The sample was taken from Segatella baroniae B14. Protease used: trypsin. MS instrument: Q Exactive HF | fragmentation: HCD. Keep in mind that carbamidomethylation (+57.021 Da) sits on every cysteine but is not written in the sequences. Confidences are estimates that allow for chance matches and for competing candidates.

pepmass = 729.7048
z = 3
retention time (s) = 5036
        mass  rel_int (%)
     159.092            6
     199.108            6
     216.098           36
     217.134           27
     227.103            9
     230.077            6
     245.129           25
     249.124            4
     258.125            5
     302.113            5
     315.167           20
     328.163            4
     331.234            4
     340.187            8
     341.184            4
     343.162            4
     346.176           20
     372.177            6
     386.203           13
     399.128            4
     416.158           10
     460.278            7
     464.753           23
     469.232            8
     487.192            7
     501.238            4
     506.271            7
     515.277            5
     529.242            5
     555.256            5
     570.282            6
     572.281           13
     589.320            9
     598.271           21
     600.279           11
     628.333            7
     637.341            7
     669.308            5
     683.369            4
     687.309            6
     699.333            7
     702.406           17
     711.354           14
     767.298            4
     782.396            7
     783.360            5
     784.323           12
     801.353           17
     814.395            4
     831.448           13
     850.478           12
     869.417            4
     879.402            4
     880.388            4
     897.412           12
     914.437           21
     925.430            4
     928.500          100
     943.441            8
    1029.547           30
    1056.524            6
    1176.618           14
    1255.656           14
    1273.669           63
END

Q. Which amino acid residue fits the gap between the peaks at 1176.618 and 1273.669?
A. Delta = 97.051; match: proline (P) (residue mass 97.053).

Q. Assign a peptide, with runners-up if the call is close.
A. TNVAWDNIPFTPELEEIAK
Probability: 0.99

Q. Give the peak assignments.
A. 331.234 (y3+); 460.278 (y4+); 589.320 (y5+); 702.406 (y6+); 831.448 (y7+); 928.500 (y8+); 464.753 (y8++); 1029.547 (y9+); 515.277 (y9++); 1176.618 (y10+); 1273.669 (y11+); 637.341 (y11++); 216.098 (b2+); 315.167 (b3+); 386.203 (b4+); 572.281 (b5+); 687.309 (b6+); 801.353 (b7+); 914.437 (b8+); 506.271 (y9-H2O++); 1255.656 (y11-H2O+); 628.333 (y11-H2O++); 555.256 (b5-NH3+); 784.323 (b7-NH3+); 897.412 (b8-NH3+); 199.108 (TP internal); 217.134 (PF-CO internal); 227.103 (PE internal); 230.077 (DN internal); 245.129 (PF internal); 249.124 (FT internal); 258.125 (AW internal); 302.113 (WD internal); 340.187 (PEL internal); 343.162 (DNI internal); 346.176 (PFT internal); 372.177 (ELE internal); 416.158 (WDN internal); 469.232 (PELE internal); 487.192 (AWDN internal); 529.242 (WDNI internal); 598.271 (PELEE internal); 711.354 (PELEEI internal); 159.092 (immonium W)

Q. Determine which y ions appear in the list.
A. y3, y4, y5, y6, y7, y8, y9, y10 and y11.

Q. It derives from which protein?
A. Putative fructokinase (PBR_2406, D8DUL3), residues 94 to 112.

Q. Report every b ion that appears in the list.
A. b2, b3, b4, b5, b6, b7 and b8.